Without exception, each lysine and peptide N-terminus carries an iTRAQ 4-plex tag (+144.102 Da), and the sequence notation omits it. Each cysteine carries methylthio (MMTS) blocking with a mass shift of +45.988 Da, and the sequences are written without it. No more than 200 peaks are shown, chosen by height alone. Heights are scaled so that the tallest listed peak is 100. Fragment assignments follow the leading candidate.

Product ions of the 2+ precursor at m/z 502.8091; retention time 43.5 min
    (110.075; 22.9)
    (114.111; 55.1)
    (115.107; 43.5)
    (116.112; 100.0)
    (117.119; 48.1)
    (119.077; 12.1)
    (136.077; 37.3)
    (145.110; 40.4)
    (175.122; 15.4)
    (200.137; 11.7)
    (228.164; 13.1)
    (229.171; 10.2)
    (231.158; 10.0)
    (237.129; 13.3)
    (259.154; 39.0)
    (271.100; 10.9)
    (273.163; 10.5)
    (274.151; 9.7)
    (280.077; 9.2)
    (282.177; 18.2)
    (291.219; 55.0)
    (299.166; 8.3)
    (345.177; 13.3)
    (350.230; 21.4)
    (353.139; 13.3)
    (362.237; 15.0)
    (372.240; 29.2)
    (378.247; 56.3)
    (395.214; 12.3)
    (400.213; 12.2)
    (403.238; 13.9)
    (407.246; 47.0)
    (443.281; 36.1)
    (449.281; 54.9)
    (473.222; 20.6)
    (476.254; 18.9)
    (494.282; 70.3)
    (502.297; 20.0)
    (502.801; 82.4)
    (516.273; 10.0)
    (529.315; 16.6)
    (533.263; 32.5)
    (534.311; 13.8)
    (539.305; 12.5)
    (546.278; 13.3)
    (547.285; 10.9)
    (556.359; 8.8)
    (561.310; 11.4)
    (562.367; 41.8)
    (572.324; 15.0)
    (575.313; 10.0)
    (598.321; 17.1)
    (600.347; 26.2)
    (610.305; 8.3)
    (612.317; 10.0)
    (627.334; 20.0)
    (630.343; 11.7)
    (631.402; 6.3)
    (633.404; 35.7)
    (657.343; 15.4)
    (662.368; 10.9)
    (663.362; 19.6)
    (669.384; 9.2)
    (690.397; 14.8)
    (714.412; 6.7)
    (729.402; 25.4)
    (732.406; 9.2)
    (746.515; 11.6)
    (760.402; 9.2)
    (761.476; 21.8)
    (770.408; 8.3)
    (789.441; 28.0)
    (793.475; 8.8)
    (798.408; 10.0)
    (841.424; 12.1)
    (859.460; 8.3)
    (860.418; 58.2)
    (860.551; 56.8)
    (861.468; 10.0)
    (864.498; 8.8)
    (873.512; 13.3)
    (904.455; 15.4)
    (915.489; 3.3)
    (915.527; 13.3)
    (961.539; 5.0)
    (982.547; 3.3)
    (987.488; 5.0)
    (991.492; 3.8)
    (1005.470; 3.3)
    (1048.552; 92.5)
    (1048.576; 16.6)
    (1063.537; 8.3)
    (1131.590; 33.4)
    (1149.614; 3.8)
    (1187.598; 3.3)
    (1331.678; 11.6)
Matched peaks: 114.111: reporter ion, 115.107: reporter ion, 116.112: reporter ion, 117.119: reporter ion, 145.110: intact tag, 231.158: a1, 259.154: b1, 291.219: y1, 372.240: b2, 378.247: y2, 443.281: b3, 449.281: y3, 556.359: b4, 562.367: y4, 633.404: y5
Potential peptides:
1) NLAIASK, 0.90
Modifications: only the fixed ones; Formula: C39[13C]6H81N11[15N]2O12; Calculated monoisotopic mass: 1003.6270 Da; Error: -23.2 ppm; Backbone bonds with an ion: 6 of 6; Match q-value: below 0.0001; Measured neutral mass: 1003.604 Da; Order not fixed by the main ion series: none

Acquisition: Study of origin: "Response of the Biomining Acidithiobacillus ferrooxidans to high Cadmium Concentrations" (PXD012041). Sample source (organism): Acidithiobacillus ferrooxidans ATCC 53993. Experimental condition: strain: ATCC 53993; material: cells; itraq mix: control (114), adapted to 100 mM CdSO4 (115), 60 min shock in 75 mM CdSO4 (116). Digestion enzyme: trypsin. The peptides were measured on TripleTOF 5600.